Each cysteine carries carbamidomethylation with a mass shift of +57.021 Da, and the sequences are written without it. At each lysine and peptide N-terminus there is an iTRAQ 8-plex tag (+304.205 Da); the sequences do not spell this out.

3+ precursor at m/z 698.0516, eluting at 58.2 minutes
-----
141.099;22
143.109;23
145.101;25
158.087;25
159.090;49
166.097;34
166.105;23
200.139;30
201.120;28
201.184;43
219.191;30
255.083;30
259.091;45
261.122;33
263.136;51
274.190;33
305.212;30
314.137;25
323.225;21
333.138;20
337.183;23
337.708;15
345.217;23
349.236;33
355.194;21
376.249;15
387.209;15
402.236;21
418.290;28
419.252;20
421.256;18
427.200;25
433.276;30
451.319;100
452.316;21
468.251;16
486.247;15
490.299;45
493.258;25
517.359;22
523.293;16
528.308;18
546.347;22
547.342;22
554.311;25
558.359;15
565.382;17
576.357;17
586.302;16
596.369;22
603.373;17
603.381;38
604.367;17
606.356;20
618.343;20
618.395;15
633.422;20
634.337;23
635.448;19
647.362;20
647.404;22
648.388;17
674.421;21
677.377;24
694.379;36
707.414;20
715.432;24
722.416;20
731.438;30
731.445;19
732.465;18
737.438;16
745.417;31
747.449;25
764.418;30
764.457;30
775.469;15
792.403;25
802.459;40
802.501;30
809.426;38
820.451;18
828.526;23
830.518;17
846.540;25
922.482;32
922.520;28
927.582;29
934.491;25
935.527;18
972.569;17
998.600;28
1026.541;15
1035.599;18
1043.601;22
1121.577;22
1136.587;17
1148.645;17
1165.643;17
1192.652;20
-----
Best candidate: NALAQVAWNFVNDGLR, probability 90%
Modifications: only the fixed ones
Chemical formula: C87[13C]7H146N27[15N]O26
Theoretical neutral mass: 2091.1168 Da
Precursor mass error: +7.7 ppm
Bonds covered: 9 of 15
Explained peaks: 159.090 = W immonium, 490.299 = b2, 802.459 = b5, 305.212 = cleaved tag, 934.491 = y8, 345.217 = y3, 337.183 = y6++, 674.421 = b4, 419.252 = b1, 603.373 = b3, 972.569 = b7

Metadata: Sample source (organism): Arachis hypogaea. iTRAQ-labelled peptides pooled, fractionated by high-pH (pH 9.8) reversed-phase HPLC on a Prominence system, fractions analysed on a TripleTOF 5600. For digestion, trypsin was used. These spectra were measured on TripleTOF 5600.